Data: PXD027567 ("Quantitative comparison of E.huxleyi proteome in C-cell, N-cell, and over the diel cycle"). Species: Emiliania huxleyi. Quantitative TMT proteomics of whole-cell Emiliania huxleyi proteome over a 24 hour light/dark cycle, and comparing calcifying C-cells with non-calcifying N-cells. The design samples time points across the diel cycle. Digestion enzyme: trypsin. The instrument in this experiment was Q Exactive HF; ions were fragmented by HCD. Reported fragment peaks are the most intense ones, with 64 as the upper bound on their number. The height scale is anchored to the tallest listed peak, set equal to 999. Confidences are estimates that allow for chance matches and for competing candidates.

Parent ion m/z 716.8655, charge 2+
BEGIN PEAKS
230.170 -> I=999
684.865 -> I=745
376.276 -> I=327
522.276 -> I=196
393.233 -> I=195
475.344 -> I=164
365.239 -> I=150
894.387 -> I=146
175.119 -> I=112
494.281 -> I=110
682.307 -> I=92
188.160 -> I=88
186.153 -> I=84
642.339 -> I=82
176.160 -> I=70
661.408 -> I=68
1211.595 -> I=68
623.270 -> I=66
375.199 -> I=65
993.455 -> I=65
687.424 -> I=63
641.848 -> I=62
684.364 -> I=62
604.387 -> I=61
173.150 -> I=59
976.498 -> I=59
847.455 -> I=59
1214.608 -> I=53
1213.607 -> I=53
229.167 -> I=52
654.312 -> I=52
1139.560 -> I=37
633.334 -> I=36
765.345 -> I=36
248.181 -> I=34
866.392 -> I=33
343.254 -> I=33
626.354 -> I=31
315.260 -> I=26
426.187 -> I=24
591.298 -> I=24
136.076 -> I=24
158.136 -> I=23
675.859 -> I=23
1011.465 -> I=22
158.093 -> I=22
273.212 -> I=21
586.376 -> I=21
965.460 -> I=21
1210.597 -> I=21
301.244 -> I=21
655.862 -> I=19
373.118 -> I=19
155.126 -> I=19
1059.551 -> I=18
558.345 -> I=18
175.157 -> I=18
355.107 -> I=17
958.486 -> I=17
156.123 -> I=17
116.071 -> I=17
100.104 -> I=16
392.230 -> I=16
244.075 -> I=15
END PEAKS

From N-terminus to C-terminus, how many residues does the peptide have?
Its length is 7 residues.

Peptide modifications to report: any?
Yes, this peptide has a TMT 6/10/11-plex tag on the N-terminus, carbamidomethylation on C3, oxidation on M4 and a TMT 6/10/11-plex tag on K7.

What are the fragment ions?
{"y1+ +K(tmt)": 376.28, "y2+ +V": 475.34, "y3+ +E": 604.39, "b1+ +(tmt)-Y": 393.23, "b2+ +E": 522.28, "b3+ +C(cam)": 682.31, "y3-H2O+": 586.38, "y4-CH4SO+": 687.42, "y5-CH4SO+": 847.46, "y6-CH4SO+": 976.50, "b4-CH4SO+": 765.35, "b5-CH4SO+": 894.39, "b6-CH4SO+": 993.46, "a1+": 365.24, "a2+": 494.28, "a3+": 654.31, "p-CH4SO++": 684.87, "immonium Y": 136.08, "intact tag": 230.17}

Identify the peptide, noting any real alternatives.
(tmt)-YEC(cam)M(ox)EVK(tmt)
Confidence: 99%

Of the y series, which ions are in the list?
y1, y2 and y3.

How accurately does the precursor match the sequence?
Computed m/z 716.8645, giving +1.4 ppm error.

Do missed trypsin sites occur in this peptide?
No missed cleavages.